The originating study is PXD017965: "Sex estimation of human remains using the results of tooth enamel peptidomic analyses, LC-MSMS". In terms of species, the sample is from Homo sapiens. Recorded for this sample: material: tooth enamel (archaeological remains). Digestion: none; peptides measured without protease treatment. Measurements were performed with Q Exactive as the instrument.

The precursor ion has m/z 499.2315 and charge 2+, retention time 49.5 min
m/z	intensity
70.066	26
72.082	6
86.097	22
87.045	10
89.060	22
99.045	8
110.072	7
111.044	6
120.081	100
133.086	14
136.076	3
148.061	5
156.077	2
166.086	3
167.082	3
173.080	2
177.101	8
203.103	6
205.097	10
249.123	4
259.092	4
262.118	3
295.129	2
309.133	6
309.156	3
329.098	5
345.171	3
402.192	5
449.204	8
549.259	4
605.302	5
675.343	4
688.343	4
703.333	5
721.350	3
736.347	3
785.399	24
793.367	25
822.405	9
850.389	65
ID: FGGMRPGFE [near certain]
Share of listed intensity explained: 47%; Cleavages seen: 6 of 8; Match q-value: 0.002; Residues whose order the peaks leave open: F1-G2, P6-G7
Explained peaks:
- 148.06: y1
- 295.13: y2
- 449.20: y4
- 605.30: y5
- 736.35: y6
- 793.37: y7
- 205.10: b2
- 262.12: b3
- 549.26: b5
- 703.33: b7
- 177.10: a2
- 675.34: a7
- 345.17: int. GMR
- 402.19: int. GGMR
- 70.07: Imm-P
- 120.08: Imm-F